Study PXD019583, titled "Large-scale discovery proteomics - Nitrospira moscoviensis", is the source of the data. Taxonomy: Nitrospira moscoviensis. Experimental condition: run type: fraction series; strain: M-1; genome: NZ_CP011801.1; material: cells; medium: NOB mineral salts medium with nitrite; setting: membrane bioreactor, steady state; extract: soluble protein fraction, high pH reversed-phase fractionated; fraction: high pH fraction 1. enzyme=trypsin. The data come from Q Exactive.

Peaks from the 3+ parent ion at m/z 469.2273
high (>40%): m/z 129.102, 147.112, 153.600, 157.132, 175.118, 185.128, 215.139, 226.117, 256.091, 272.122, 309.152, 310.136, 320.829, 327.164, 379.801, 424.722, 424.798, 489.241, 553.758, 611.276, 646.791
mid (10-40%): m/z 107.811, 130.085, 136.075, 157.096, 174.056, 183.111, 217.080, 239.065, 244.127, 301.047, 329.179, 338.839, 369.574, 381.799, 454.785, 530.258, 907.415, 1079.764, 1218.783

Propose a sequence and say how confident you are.
IADEEGMLSERR
Assignment confidence: confident, 99%
Lower-ranked matches: none found

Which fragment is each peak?
y1 = 175.118, y7++ = 424.722, y8++ = 489.241, y9++ = 553.758, y10++ = 611.276, y11++ = 646.791, b2 = 185.128, y4-NH3 = 530.258, a2 = 157.132

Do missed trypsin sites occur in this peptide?
No cut occurred after R11, so the count is 1.

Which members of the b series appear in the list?
b2.

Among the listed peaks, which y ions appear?
y1, y7, y8, y9, y10 and y11.

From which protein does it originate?
Uncharacterized protein (NITMOv2_1108, A0A0K2G9K5), residues 88 to 99.